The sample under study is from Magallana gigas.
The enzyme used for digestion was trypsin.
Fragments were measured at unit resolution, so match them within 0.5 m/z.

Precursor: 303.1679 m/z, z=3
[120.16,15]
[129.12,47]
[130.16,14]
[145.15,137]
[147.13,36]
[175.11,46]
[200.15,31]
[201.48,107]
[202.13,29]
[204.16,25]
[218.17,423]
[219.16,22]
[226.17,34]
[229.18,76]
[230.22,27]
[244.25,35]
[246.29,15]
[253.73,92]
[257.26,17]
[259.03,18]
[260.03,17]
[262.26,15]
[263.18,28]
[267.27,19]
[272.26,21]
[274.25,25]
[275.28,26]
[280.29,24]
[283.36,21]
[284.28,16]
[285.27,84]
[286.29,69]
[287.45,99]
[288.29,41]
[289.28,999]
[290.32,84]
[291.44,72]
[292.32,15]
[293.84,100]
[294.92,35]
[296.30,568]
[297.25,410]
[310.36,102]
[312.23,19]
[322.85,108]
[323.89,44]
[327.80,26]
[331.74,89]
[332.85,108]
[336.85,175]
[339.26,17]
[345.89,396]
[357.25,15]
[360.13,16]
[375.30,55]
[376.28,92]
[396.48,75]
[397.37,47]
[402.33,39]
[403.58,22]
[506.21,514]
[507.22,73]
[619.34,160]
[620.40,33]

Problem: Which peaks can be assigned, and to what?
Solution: 147.13 [y1] | 218.17 [y2] | 289.28 [y3] | 145.15 [y3(2+)] | 402.33 [y4] | 201.48 [y4(2+)] | 332.85 [y6(2+)] | 244.25 [b2] | 506.21 [b4] | 253.73 [b4(2+)] | 619.34 [b5] | 310.36 [b5(2+)] | 345.89 [b6(2+)] | 226.17 [b2-18] | 336.85 [b6-18(2+)] | 507.22 [b4+i] | 620.40 [b5+i]

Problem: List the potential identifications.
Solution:
1. DKFDLAAK, probability 99%

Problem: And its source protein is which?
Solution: Uncharacterized protein (A0A8W8J9E9), residues 144 to 151.